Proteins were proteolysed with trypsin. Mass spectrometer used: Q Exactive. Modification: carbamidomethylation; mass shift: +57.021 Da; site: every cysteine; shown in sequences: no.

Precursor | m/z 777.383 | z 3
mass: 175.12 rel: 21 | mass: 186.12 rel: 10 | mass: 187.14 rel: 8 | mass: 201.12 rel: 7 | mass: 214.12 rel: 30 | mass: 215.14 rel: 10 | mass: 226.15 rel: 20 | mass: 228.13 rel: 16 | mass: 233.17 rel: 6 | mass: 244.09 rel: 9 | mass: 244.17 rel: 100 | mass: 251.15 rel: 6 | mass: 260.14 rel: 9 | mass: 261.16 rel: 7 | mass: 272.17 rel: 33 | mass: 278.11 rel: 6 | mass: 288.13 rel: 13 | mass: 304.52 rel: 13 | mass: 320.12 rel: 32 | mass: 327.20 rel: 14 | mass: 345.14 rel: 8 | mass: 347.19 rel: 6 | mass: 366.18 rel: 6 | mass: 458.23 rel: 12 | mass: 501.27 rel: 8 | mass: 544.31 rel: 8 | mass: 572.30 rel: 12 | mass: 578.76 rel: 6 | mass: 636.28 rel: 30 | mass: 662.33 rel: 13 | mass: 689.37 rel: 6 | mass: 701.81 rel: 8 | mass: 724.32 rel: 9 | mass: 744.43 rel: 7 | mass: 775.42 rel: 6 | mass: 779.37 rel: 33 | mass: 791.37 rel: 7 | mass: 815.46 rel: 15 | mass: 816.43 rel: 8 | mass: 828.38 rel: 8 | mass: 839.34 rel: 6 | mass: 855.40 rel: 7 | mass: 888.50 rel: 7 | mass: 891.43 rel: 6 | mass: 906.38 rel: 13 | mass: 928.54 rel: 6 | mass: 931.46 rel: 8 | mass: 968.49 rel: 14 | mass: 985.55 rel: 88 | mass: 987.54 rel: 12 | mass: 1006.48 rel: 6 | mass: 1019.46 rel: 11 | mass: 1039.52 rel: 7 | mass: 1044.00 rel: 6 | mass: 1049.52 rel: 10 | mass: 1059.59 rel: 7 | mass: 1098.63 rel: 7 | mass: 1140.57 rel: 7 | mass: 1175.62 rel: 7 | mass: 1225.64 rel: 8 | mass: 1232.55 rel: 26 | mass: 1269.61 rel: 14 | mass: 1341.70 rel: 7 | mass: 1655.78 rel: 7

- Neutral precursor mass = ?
  The neutral mass is 2329.127 Da, from (m/z − 1.00728) × 3.

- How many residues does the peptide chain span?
  The peptide is 21 residues long.

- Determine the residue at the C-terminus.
  Lysine, i.e. K.

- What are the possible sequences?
  DGFIDKDDLHDMLASLGKDPK [99%]

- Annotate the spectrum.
  y2-H2O	226.15
y2	244.17
b3	320.12
internal DLH	366.18
y5	544.31
b10^2+	578.76
b11^2+	636.28
b12^2+	701.81
y7	744.43
b7	791.37
y8	815.46
b15-H2O^2+	828.38
b8	906.38
y9	928.54
b9	1019.46
b19^2+	1044.00
y10	1059.59

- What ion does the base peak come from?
  The ion y2 accounts for m/z 244.17: the last 2 residues (PK), charge 1+.

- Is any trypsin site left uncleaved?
  After K6 and K18; 2 in total.

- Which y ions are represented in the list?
  y2, y5, y7, y8, y9 and y10.

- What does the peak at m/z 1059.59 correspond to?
  Ion: y10. m/z: 1059.59. Corresponds to the last 10 residues (MLASLGKDPK), charge 1+.